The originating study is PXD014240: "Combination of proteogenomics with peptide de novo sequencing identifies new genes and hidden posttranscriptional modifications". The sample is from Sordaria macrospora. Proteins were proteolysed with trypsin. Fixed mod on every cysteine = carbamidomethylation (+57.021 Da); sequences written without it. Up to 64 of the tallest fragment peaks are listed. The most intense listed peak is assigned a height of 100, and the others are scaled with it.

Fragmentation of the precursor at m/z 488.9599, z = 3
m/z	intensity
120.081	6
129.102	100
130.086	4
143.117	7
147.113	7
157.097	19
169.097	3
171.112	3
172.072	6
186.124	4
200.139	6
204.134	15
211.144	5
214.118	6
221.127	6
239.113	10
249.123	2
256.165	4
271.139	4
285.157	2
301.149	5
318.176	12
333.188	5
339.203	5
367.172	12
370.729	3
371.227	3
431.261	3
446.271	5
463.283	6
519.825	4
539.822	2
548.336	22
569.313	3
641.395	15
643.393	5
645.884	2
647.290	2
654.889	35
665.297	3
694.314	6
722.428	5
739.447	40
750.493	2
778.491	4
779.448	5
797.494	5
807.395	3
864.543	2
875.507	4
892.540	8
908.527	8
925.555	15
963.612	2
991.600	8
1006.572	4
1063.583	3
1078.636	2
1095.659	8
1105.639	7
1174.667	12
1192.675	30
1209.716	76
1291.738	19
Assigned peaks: 147.113 y1 +K, 204.134 y2 +G, 318.176 y3 +N, 431.261 y4 +L, 641.395 y6 +PL, 797.494 y7 +R, 925.555 y8 +Q, 463.283 y8^2+, 519.825 y9^2+ +I, 1095.659 y10 +G, 548.336 y10^2+, 1209.716 y11 +N, 654.889 y12^2+ +V, 157.097 b2 +GV, 256.165 b3 +V, 130.086 y1-NH3, 186.124 y2-H2O, 301.149 y3-NH3, 908.527 y8-NH3, 1078.636 y10-NH3, 539.822 y10-NH3^2+, 1192.675 y11-NH3, 1291.738 y12-NH3, 129.102 a2, 143.117 int(GI-CO), 171.112 int(GI), 172.072 int(NG), 211.144 int(PL), 214.118 int(VN), 271.139 int(VNG), 285.157 int(NGI)
Top candidate: GVVNGIQRPLLNGK (99%)
Modifications: none | Elemental formula: C64H113N21O18 | Matched intensity: 70% | Bond coverage: 11 of 13 | Protein's organism: Sordaria macrospora
Another precursor seems to contribute: THQPGGSVTFAKPPVIASR (4+), giving 239.113 b2, 333.188 y3, 367.172 b3, 446.271 y4, 665.297 b7, 739.447 y7